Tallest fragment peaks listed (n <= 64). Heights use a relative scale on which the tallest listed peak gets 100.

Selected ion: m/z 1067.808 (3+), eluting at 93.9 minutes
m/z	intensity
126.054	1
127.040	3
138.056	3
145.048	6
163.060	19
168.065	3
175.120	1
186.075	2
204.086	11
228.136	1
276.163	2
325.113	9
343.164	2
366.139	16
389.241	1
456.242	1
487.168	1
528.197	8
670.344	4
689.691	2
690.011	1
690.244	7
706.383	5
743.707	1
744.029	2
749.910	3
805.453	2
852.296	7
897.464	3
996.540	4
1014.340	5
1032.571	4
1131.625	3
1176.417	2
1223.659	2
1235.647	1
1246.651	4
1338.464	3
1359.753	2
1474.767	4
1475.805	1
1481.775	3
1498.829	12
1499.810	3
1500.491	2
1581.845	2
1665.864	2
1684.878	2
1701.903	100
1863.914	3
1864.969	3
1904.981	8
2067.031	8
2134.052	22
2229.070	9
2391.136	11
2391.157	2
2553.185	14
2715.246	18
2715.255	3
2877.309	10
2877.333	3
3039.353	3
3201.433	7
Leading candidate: NLDLDVNLVN[+1702.5813]ITR, 0.90
PTMs: an N-glycan of composition HexNAc2Hex8 on N10
Elemental formula: C128H217N21O72
Calculated mass: 3200.3964 Da
Intensity explained: 54%
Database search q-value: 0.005
Order not fixed by the main ion series: N1-L2, D5-V6, N7-L8, N10-I11
Assignments:
126.054	1	none
127.040	3	none
138.056	3	HexNAc fragment
145.048	6	none
163.060	19	none
168.065	3	HexNAc-2H2O
175.120	1	y1
186.075	2	HexNAc-H2O
204.086	11	HexNAc
228.136	1	b2
276.163	2	y2
325.113	9	none
343.164	2	b3
366.139	16	HexHexNAc
389.241	1	none
456.242	1	b4
487.168	1	none
528.197	8	Hex2HexNAc
670.344	4	b6
689.691	2	Y3+++
690.011	1	none
690.244	7	none
706.383	5	none
743.707	1	Y4+++
744.029	2	none
749.910	3	Y0++
805.453	2	none
852.296	7	none
897.464	3	b8
996.540	4	b9
1014.340	5	none
1032.571	4	none
1131.625	3	none
1176.417	2	none
1223.659	2	b11
1235.647	1	none
1246.651	4	none
1338.464	3	none
1359.753	2	none
1474.767	4	none
1475.805	1	none
1481.775	3	none
1498.829	12	Y0
1499.810	3	none
1500.491	2	none
1581.845	2	none
1665.864	2	none
1684.878	2	none
1701.903	100	Y1
1863.914	3	none
1864.969	3	none
1904.981	8	Y2
2067.031	8	Y3
2134.052	22	none
2229.070	9	Y4
2391.136	11	Y5
2391.157	2	none
2553.185	14	none
2715.246	18	none
2715.255	3	none
2877.309	10	none
2877.333	3	none
3039.353	3	none
3201.433	7	precursor

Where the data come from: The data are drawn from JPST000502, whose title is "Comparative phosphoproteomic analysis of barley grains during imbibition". Proteolytic enzyme: trypsin. The spectra were recorded on TripleTOF 5600.